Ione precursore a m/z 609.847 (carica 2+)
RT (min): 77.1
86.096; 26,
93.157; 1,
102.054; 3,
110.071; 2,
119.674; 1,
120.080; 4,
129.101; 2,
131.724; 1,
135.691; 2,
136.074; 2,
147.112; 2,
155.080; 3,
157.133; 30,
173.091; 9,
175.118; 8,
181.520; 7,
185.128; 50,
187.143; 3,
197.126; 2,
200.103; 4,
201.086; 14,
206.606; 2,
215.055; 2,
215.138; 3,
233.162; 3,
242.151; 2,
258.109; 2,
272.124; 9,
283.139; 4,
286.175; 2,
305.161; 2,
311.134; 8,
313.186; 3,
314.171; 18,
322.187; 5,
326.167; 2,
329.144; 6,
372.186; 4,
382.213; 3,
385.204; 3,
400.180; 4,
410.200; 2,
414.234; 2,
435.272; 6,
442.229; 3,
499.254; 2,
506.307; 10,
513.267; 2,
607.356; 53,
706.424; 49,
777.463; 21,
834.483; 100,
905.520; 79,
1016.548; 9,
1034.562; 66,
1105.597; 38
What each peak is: 86.10: Imm-L/I; 102.05: Imm-E; 120.08: Imm-F; 155.08: internal TA-H2O; 157.13: a2; 173.09: internal TA; 175.12: y1; 185.13: b2; 200.10: internal AGA; 201.09: internal AE; 258.11: internal EAG; 272.12: internal AEA; 286.18: a3; 305.16: y2-NH3; 314.17: b3; 322.19: y2; 329.14: internal AEAG; 385.20: b4; 414.23: a5; 435.27: y3; 442.23: b5; 506.31: y4; 513.27: b6; 607.36: y5; 706.42: y6; 777.46: y7; 834.48: y8; 905.52: y9; 1016.55: y10-H2O; 1034.56: y10; 1105.60: y11
Candidates, best first:
1. IAEAGAVTALFR	99%
Formula: C55H91N15O16; Calculated monoisotopic mass: 1217.6768 Da; Protein: Anonymous antigen-1, putative (TGME49_312630, S8ERI9); Position in protein: 1078-1089

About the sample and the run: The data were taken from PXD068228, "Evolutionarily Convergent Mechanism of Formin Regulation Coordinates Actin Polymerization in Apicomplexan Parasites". organism=Toxoplasma gondii ME49. Sample conditions: strain: ME49; extract: in-gel tryptic digest. The proteins were cleaved with trypsin. Instrument = Orbitrap Eclipse.